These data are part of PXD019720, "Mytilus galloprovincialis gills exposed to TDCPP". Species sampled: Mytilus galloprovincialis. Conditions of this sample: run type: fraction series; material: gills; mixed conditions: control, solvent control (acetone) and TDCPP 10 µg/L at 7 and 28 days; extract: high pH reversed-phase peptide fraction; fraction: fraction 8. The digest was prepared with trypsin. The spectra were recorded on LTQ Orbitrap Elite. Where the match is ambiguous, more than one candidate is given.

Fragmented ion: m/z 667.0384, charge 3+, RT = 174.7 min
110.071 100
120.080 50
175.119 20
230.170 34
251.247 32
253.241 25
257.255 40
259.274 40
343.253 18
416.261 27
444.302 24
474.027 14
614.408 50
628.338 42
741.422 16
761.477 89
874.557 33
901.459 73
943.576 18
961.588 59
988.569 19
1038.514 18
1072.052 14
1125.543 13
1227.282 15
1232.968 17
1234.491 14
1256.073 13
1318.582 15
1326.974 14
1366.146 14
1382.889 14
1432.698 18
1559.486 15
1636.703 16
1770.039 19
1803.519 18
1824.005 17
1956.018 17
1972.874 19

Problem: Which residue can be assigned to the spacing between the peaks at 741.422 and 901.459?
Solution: Gap of 160.037 observed, consistent with residue mass 160.031 for cysteine (C) with carbamidomethylation.

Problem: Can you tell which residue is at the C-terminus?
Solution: Arginine [R].

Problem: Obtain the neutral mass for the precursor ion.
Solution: Result 1998.093 Da; calc: (m/z − 1.00728) × 3.

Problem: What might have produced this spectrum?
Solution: (+229.16)-LTLGFLSHC(+57.02)LPDLQR
Estimated confidence: very strong
Not ruled out: none

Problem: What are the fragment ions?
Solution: 110.071: imm H, 120.080: imm F, 175.119: y1, 230.170: cleaved tag, 343.253: b1, 416.261: y3, 444.302: b2, 614.408: b4, 628.338: y5, 741.422: y6, 761.477: b5, 874.557: b6, 901.459: y7, 943.576: b7-H2O, 961.588: b7, 1038.514: y8, 1125.543: y9